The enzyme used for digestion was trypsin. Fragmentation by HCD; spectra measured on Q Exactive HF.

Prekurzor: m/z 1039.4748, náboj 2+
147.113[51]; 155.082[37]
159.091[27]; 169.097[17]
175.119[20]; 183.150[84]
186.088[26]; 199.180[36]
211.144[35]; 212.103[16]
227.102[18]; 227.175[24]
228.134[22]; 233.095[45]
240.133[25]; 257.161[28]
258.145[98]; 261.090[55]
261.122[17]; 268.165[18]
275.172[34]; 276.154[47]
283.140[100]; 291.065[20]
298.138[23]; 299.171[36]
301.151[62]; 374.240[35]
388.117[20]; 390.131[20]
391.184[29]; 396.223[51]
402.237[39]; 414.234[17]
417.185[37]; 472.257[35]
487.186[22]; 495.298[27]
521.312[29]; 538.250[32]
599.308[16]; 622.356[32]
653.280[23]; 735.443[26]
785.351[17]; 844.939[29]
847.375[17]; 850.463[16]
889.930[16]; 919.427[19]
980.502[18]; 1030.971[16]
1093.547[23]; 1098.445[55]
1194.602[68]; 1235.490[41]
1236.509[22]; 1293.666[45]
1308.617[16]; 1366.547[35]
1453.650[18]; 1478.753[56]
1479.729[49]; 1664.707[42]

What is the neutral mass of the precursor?
The neutral mass is 2076.935 Da, from (m/z − 1.00728) × 2.

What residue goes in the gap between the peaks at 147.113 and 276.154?
The peaks are 129.041 apart, matching glutamate (E) with residue mass 129.043.

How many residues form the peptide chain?
A total of 18 residues.

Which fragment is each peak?
147.113 y1 | 276.154 y2 | 391.184 y3 | 538.250 y4 | 653.280 y5 | 1098.445 y9 | 1235.490 y10 | 1366.547 y11 | 1664.707 y14 | 301.151 b3 | 414.234 b4 | 599.308 b6 | 980.502 b9 | 258.145 y2-H2O | 155.082 b2-H2O | 283.140 b3-H2O | 396.223 b4-H2O | 1030.971 prec-NH3 2+ | 299.171 int. QIG

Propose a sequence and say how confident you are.
ATQIGQIMHGMEQDFDEK (0.99)

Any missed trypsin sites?
None were missed.

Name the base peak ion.
The m/z 283.140 peak is b3-H2O, meaning the first 3 residues (ATQ), charge 1+ after loss of water.